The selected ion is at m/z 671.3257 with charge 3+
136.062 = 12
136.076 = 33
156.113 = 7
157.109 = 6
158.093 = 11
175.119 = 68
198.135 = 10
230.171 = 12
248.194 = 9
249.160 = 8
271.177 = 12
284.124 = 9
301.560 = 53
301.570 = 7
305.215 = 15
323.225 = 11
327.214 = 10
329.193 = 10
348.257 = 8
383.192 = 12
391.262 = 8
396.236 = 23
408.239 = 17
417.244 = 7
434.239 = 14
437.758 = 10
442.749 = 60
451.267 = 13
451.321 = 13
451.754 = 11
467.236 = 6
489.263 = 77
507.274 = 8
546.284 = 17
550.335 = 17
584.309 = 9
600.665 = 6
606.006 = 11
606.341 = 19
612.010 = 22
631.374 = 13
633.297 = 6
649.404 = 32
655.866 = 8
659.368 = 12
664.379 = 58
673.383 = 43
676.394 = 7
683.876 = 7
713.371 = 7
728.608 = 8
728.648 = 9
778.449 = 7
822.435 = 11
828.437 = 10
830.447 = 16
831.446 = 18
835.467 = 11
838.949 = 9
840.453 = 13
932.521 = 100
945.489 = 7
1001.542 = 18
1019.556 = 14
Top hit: [TMTpro]-S[Phospho]DGLRS[Phospho]PGEVVYLR, probability 99%
Modifications: a TMTpro tag on the N-terminus, phosphorylation on S1 and phosphorylation on S6 | Chemical formula: C75[13C]7H137N21[15N]2O31P2 | Error: +2.5 ppm | Matched intensity: 51% | Backbone bonds with an ion: 8 of 13 | Organism: Mus musculus | Measured neutral mass: 2010.955 Da
Peaks accounted for: 175.119 y1; 451.267 y3; 550.335 y4; 649.404 y5; 778.449 y6; 835.467 y7; 932.521 y8; 713.371 y12(2+); 157.109 y1-H2O; 158.093 y1-NH3; 271.177 y2-NH3; 434.239 y3-NH3; 1001.542 y9-H3PO4; 664.379 y12-H3PO4(2+); 489.263 b2-H3PO4; 546.284 b3-H3PO4; 659.368 b4-H3PO4; 408.239 b5-H3PO4(2+); 633.297 b9-H3PO4(2+); 284.124 PGE internal; 327.214 GLR internal; 383.192 PGEV internal; 136.076 Imm-Y; 305.215 whole tag

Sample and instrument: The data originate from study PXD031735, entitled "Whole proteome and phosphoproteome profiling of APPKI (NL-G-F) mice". Organism of origin: Mus musculus. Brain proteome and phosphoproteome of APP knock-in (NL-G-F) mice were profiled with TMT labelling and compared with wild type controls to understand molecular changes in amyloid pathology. Recorded for this sample: material: brain. Enzyme used for proteolysis: trypsin. Recorded with HCD fragmentation (instrument: Q Exactive HF).